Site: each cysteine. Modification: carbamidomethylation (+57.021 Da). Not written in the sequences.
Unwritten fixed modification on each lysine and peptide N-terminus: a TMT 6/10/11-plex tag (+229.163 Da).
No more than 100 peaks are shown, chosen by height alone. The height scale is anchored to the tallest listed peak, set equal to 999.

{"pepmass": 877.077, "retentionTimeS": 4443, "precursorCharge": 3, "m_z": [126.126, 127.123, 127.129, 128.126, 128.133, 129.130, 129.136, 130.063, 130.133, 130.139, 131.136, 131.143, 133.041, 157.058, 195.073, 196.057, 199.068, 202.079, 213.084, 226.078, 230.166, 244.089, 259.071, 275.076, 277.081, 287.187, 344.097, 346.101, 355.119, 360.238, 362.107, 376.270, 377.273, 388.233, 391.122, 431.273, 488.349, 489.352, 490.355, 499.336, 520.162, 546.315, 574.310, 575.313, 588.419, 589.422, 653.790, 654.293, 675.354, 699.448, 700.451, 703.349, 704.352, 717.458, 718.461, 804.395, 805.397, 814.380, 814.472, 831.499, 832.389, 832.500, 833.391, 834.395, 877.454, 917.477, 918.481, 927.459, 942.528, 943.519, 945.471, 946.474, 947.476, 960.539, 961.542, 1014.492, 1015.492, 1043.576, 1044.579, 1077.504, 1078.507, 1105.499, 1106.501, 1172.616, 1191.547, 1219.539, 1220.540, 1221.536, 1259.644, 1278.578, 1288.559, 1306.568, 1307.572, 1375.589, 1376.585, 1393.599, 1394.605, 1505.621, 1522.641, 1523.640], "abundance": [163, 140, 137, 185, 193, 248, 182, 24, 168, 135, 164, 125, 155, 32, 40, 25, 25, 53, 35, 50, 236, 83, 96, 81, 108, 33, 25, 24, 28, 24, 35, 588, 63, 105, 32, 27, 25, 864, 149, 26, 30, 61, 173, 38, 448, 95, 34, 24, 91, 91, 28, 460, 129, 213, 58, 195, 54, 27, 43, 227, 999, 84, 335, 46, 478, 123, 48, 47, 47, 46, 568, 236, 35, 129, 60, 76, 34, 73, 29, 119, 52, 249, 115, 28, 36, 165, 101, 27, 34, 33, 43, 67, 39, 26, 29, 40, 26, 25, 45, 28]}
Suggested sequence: GTWEELCNSSEM(ox)ENEVLK
How sure: 0.99
Competing matches: none in contention
Modifications: oxidation on M12
Molecular formula: C105[13C]8H179N25[15N]2O40S2
Calculated mass: 2628.2453 Da
Explained intensity: 92%
Cleavages seen: 17 of 17
Source protein: Fatty acid CoA ligase Acsl3 (Acsl3, Q9CZW4)
Protein's organism: Mus musculus
Observed mass: 2628.209 Da
Stretches of unproven order: none
Identified fragments: 126.13 [tag reporter], 127.12 [tag reporter], 127.13 [tag reporter], 128.13 [tag reporter], 128.13 [tag reporter], 129.13 [tag reporter], 129.14 [tag reporter], 130.13 [tag reporter], 130.14 [tag reporter], 131.14 [tag reporter], 131.14 [tag reporter], 133.04 [immonium C(cam)], 202.08 [internal-NS], 226.08 [internal-EN-H2O], 230.17 [whole tag], 244.09 [internal-EN], 259.07 [internal-EM(ox)-H2O], 275.08 [internal-CN], 277.08 [internal-EM(ox)], 287.19 [b1], 344.10 [internal-CNS-H2O], 360.24 [a2], 362.11 [internal-CNS], 376.27 [y1], 377.27 [y1 13C], 388.23 [b2], 391.12 [internal-M(ox)EN], 489.35 [y2], 490.36 [y2 13C], 520.16 [internal-EM(ox)EN], 546.32 [a3], 574.31 [b3], 575.31 [b3 13C], 588.42 [y3], 589.42 [y3 13C], 675.35 [a4], 699.45 [y4-H2O], 700.45 [y4-H2O 13C], 703.35 [b4], 704.35 [b4 13C], 717.46 [y4], 718.46 [y4 13C], 804.40 [a5], 805.40 [a5 13C], 814.38 [b5-H2O], 814.47 [y5-NH3], 831.50 [y5], 832.39 [b5], 832.50 [y5 13C], 833.39 [b5 13C], 834.40 [b5 13C2], 917.48 [a6], 918.48 [a6 13C], 927.46 [b6-H2O], 942.53 [y6-H2O], 943.52 [y6-NH3], 945.47 [b6], 946.47 [b6 13C], 947.48 [b6 13C2], 960.54 [y6], 961.54 [y6 13C], 1043.58 [y7-CH4SO], 1044.58 [y7-CH4SO 13C], 1077.50 [a7], 1078.51 [a7 13C], 1105.50 [b7], 1106.50 [b7 13C], 1172.62 [y8-CH4SO], 1191.55 [a8], 1219.54 [b8], 1220.54 [b8 13C], 1221.54 [b8 13C2], 1259.64 [y9-CH4SO], 1278.58 [a9], 1288.56 [b9-H2O], 1306.57 [b9], 1307.57 [b9 13C], 1375.59 [b10-H2O], 1376.59 [b10-NH3], 1393.60 [b10], 1394.61 [b10 13C], 1505.62 [b11-NH3], 1522.64 [b11], 1523.64 [b11 13C]

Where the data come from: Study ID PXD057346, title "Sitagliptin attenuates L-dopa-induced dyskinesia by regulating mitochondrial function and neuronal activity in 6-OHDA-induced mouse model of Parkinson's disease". Sample source (organism): Mus musculus. Experimental condition: run type: fraction series; material: striatum; mixed conditions: vehicle + L-dopa and sitagliptin + L-dopa; fraction: fraction 03. Digestion was done with trypsin. Instrument used: Orbitrap Exploris 240. Fragmentation used: HCD.